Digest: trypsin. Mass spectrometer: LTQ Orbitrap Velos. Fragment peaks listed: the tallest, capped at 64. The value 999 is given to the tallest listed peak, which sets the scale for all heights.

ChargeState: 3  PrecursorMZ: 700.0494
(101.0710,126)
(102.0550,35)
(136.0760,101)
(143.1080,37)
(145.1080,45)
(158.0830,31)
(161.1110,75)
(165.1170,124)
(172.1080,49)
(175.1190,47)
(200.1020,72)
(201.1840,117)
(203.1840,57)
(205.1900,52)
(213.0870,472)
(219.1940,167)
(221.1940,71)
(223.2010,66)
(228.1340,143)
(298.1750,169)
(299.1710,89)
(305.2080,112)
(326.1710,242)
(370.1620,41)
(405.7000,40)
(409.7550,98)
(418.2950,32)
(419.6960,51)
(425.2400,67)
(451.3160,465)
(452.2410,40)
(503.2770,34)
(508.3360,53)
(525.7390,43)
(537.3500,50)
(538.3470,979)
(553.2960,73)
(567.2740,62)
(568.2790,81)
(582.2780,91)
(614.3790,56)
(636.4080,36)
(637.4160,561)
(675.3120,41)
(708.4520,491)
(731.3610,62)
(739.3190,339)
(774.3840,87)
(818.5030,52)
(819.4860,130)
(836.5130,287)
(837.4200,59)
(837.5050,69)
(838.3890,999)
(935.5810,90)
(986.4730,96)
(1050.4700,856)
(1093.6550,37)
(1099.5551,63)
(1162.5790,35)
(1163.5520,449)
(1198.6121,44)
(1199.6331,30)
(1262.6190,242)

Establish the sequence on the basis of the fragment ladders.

The precursor has m/z 700.0494 and charge 3+, which gives a neutral mass of 2097.126 Da.

The y-ion series, read from the C-terminus, with a start of 19.018 (water plus a proton):
y1 451.3160: +432.2982 = K(+304.21)
y2 538.3470: +87.0310 = S
y3 637.4160: +99.0690 = V
y4 708.4520: +71.0360 = A
y5 836.5130: +128.0610 = Q
y6 935.5810: +99.0680 = V
From the final y ion to the full peptide (MH+): 1162.55 = a gap, left open

Series: b; read from: N-terminus; start: a proton (1.007):
b1 452.2410: +451.2337 = M(+15.99) with the terminal +304.21
b2 567.2740: +115.0330 = D
b4 739.3190: +172.0450 = possibly D + G (order not shown)
b5 838.3890: +99.0700 = V
b7 1050.4700: +212.0810 = possibly D + P (order not shown)
b8 1163.5520: +113.0820 = L/I
b9 1262.6190: +99.0670 = V

That gives [iTRAQ8plex]-M[Oxidation]D[172.0450 Da]V[212.0810 Da]LVQAVSK[iTRAQ8plex]; these steps do not settle the rest. Each L may be isoleucine.

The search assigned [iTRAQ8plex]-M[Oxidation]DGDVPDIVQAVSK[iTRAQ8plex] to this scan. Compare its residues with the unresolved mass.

GD weighs 172.048, for the gap of 172.0450.
PD weighs 212.080, for the gap of 212.0810.
Its calculated mass is 2097.124 Da, and the precursor gives 2097.126.

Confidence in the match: 0.99
Fragment matches:
  101.0710 imm Q
  172.1080 internal QA-CO
  200.1020 internal QA
  213.0870 internal PD
  228.1340 internal VQ
  299.1710 internal VQA
  326.1710 internal PDI
  409.7550 y5-H2O++
  425.2400 internal VPDI
  451.3160 y1
  452.2410 b1
  503.2770 b2-CH4SO
  538.3470 y2
  553.2960 internal PDIVQ
  567.2740 b2
  637.4160 y3
  708.4520 y4
  739.3190 b4
  818.5030 y5-H2O
  819.4860 y5-NH3
  836.5130 y5
  838.3890 b5
  935.5810 y6
  986.4730 b7-CH4SO
  1050.4700 b7
  1099.5551 b8-CH4SO
  1163.5520 b8
  1262.6190 b9